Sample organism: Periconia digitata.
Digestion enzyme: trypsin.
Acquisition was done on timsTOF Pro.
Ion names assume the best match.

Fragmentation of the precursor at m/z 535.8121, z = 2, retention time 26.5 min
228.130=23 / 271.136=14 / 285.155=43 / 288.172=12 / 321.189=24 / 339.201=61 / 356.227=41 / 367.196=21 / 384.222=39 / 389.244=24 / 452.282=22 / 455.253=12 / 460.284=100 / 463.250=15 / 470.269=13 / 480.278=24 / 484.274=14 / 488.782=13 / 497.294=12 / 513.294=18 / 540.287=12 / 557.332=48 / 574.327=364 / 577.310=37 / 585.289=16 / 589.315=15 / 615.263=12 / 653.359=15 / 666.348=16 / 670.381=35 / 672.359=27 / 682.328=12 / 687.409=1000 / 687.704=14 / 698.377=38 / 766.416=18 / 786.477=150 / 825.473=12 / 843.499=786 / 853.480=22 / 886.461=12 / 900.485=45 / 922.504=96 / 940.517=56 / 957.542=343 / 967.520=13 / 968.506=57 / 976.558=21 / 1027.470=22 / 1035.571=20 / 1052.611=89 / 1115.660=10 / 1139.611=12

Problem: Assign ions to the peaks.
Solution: y3 +ITR at 389.244 | y4 +A at 460.284 | y5 +N at 574.327 | y6 +L at 687.409 | y7 +V at 786.477 | y8 +G at 843.499 | y9 +N at 957.542 | b2 +LN at 228.130 | b3 +G at 285.155 | b4 +V at 384.222 | y6-NH3 at 670.381 | y9-NH3 at 940.517 | y9-H2O(2+) at 470.269 | b4-NH3 at 367.196 | b5-NH3 at 480.278 | a4 at 356.227 | int NGV at 271.136

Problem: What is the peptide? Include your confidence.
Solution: LNGVLNAITR
ID confidence: confident

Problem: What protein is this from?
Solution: Mitochondrial import inner membrane translocase subunit TIM23 (PDIGIT_LOCUS10276, A0A9W4ULF1), residues 129 to 138.